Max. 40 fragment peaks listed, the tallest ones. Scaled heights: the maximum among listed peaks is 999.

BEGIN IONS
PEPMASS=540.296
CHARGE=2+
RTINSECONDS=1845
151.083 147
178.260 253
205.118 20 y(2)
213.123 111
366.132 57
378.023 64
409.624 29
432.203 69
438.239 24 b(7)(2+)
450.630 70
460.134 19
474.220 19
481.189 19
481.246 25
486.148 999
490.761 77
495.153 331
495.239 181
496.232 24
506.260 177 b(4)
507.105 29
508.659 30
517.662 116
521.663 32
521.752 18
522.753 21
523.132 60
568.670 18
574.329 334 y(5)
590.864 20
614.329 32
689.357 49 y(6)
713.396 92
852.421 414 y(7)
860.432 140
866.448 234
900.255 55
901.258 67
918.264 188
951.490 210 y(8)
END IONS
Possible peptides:
* KVYDNRVSV | 99%
Mods: none
Monoisotopic mass: 1078.5771 Da
Share of listed intensity explained: 25%
Backbone bonds with an ion: 5 of 8
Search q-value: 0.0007
Source protein: Uncharacterized protein KIAA0930 (KIAA0930, Q6ICG6)
Residues: 214-222
Another precursor seems to contribute: RLQESVM(+15.99)EA (2+), giving 366.132 -> y(3), 614.329 -> b(5), 713.396 -> b(6), 860.432 -> b(7)

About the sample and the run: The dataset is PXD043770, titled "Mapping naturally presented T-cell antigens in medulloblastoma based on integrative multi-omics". The origin of the sample is Homo sapiens. Conditions of this sample: material: brain tumor tissue; clinical group: medulloblastoma; extract: HLA class I immunoprecipitation (W6/32). Peptides analyzed as is, no protease digest. Note that the data were acquired on Orbitrap Fusion Lumos with CID fragmentation.